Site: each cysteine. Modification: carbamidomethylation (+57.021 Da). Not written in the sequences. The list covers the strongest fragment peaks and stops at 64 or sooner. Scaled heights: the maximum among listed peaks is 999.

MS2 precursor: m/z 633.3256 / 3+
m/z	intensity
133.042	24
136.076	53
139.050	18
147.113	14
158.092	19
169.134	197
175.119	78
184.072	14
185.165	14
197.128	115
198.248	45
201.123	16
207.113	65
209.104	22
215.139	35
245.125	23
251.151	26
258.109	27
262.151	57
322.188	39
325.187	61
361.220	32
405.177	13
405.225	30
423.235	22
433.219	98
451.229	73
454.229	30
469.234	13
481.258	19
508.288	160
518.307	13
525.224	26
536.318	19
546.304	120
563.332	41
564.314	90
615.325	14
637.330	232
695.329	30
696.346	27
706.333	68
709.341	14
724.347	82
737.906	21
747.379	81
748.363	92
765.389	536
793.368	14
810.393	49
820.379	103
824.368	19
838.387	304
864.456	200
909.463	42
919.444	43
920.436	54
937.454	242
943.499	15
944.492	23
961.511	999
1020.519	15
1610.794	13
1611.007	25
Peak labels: 961.511 y8, 765.389 y6, 838.387 b7, 937.454 b8, 637.330 y5, 864.456 y7, 169.134 int VP-CO, 508.288 y4, 546.304 b5-H2O, 197.128 int VP, 820.379 b7-H2O, 433.219 b4-H2O, 748.363 y6-NH3, 564.314 b5, 724.347 b6, 747.379 y6-H2O, 175.119 y1, 451.229 b4, 706.333 b6-H2O, 325.187 int PVQ, 262.151 y2, 920.436 b8-NH3, 810.393 b14-NH3²⁺, 919.444 b8-H2O, 909.463 a8, 322.188 int IAH, 215.139 a2, 361.220 y3, 454.229 int PVQE, 696.346 a6, 258.109 int QE, 251.151 int HL, 525.224 int HLCN, 133.042 immonium C(cam), 245.125 y2-NH3, 944.492 y8-NH3, 423.235 a4, 209.104 int AH, 158.092 y1-NH3, 481.258 y8²⁺, 536.318 a5, 943.499 y8-H2O, 469.234 b8²⁺, 405.177 int QEF
Top hit: EIAHLCNVPVQEFVSR
Certainty: 0.99
Mods: only the fixed ones; Calculated monoisotopic mass: 1896.9516 Da; Precursor mass error: +1.8 ppm; Order not fixed by the main ion series: E1-H4

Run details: The analysed material came from Schistosoma mansoni. Recorded for this sample: material: esophageal fragment; time: adult, 45 days after mouse infection. For digestion, trypsin was used.